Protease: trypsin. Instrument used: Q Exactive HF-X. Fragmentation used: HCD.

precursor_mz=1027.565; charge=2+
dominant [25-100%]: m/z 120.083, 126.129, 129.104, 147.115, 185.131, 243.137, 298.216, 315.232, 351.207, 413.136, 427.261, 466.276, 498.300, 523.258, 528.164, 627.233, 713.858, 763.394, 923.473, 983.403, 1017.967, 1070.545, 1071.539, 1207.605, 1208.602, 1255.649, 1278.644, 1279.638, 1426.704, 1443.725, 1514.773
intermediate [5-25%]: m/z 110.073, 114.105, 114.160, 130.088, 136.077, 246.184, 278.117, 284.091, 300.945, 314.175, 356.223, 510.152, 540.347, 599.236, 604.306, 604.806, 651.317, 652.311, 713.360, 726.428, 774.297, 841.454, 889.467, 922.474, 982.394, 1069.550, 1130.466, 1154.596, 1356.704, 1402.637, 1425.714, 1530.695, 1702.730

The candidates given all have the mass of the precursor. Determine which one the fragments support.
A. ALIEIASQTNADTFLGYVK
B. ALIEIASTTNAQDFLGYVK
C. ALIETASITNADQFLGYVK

ALIEIASTTNAQDFLGYVK (B).

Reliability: good
Peak annotations: F immonium at 120.083; y1-H2O at 129.104; y1-NH3 at 130.088; Y immonium at 136.077; y1 at 147.115; b2 at 185.131; y2 at 246.184; b3 at 298.216; int EIA at 314.175; int LIE at 356.223; b4 at 427.261; y4 at 466.276; b5 at 540.347; y13-H2O²⁺ at 713.360; y13-NH3²⁺ at 713.858; y6 at 726.428; y7 at 841.454; y10 at 1154.596; y11 at 1255.649; y12 at 1356.704; y13-H2O at 1425.714; y13-NH3 at 1426.704; y13 at 1443.725; y14 at 1514.773